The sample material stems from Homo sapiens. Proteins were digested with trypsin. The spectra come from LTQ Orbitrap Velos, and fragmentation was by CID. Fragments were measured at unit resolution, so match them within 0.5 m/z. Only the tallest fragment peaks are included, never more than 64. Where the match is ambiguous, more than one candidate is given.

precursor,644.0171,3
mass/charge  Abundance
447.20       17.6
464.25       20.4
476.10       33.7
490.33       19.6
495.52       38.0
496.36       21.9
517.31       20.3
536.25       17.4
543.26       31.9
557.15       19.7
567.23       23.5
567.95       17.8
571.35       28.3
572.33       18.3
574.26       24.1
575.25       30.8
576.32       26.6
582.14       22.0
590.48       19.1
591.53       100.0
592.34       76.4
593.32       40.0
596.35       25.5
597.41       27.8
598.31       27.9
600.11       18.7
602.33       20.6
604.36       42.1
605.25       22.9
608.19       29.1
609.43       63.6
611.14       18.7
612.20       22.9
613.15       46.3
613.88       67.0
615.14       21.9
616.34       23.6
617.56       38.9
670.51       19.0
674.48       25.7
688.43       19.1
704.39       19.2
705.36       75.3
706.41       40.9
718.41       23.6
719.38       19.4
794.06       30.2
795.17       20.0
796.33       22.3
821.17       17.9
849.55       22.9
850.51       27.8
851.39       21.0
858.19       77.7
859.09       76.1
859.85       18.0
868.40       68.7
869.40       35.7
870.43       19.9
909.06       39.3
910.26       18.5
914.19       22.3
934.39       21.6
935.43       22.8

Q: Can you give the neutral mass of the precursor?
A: Taking the proton mass 1.00728 off the m/z and then multiplying by 3 gives 1929.029 Da.

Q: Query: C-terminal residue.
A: K, lysine.

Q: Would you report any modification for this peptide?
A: Yes, this peptide carries a SILAC label on K5 and a SILAC label on K16.

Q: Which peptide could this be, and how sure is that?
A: LTEDK[Label:2H(4)]ETLQYLQQNAK[Label:2H(4)]
Certainty: confident, 99%
Runners-up: none in contention

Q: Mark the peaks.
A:
  705.36 y6
  868.40 y7
  613.15 b10++
  706.41 y6 iso1
  909.06 y15++
  869.40 y7 iso1
  794.06 y13++
  574.26 b5-NH3 or y5-H2O
  934.39 b8
  464.25 y4

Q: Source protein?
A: Gamma-tubulin complex component 2 (TUBGCP2, Q9BSJ2), residues 88 to 103.